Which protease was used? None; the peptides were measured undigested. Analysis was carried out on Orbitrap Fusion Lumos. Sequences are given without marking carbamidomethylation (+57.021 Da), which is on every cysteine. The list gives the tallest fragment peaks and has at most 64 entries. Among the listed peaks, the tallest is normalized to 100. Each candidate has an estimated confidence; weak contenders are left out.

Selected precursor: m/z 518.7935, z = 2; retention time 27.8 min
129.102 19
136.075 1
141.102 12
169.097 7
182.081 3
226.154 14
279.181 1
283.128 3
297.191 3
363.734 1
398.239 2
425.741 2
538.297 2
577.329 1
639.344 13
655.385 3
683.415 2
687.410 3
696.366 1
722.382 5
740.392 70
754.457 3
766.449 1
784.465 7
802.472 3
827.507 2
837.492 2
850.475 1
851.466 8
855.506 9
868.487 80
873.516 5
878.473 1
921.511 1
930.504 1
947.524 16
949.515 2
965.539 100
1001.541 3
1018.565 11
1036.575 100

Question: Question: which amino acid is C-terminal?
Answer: Tyrosine, symbol Y.

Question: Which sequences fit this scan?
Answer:
  APKTTRVTY (near certain, 99%)

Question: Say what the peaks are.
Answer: 136.08 is imm. Y, 141.10 is a2, 169.10 is b2, 182.08 is y1, 226.15 is internal-PK, 279.18 is b3-H2O, 283.13 is y2, 297.19 is b3, 398.24 is b4, 425.74 is y7-H2O(2+), 538.30 is y4, 639.34 is y5, 655.39 is b6, 683.42 is internal-PKTTRV, 722.38 is y6-H2O, 740.39 is y6, 754.46 is b7, 827.51 is a8, 837.49 is b8-H2O, 850.48 is y7-H2O, 851.47 is y7-NH3, 855.51 is b8, 868.49 is y7, 947.52 is y8-H2O, 965.54 is y8, 1036.58 is precursor

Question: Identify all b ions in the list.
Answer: b2, b3, b4, b6, b7 and b8.

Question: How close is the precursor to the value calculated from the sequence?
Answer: We calculate m/z 518.7929, so the error is +1.1 ppm.

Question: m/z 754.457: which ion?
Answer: The signal at m/z 754.457 corresponds to b7, namely the first 7 residues (APKTTRV), charge 1+.